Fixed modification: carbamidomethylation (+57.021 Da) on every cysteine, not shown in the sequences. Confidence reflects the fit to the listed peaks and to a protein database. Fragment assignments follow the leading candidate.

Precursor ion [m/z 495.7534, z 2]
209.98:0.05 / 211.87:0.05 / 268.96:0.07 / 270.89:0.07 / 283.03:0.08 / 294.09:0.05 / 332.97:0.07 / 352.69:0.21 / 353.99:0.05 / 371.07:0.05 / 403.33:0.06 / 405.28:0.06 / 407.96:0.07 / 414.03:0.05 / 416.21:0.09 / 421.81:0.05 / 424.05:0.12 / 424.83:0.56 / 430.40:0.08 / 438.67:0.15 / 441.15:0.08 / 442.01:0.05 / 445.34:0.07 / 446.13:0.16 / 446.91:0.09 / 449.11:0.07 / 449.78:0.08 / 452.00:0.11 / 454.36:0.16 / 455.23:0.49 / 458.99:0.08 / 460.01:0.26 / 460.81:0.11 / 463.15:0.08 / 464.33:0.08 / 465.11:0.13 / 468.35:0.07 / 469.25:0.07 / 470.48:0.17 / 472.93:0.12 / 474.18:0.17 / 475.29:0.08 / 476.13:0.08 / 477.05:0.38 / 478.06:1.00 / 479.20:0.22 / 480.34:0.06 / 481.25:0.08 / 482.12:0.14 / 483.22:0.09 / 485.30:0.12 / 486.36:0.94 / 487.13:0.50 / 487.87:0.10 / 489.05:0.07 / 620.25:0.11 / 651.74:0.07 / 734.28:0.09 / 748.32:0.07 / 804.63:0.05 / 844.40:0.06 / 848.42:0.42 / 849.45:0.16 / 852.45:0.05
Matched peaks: 294.09: y2, 620.25: y5, 734.28: y6, 848.42: y8, 424.83: y8++, 371.07: b5, 844.40: b9, 474.18: y4-H2O, 481.25: b6-H2O, 482.12: b6-NH3, 486.36: p-H2O++, 849.45: y8 M+1
Likeliest peptide: AAGGNQPTFK [secure]
Molecular formula: C43H67N13O14 | Theoretical neutral mass: 989.4930 Da | Backbone bonds with an ion: 5 of 9 | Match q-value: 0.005

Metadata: The enzyme used for digestion was trypsin. Which fragmentation method? CID. MS2 resolution: low (0.5 m/z tolerance).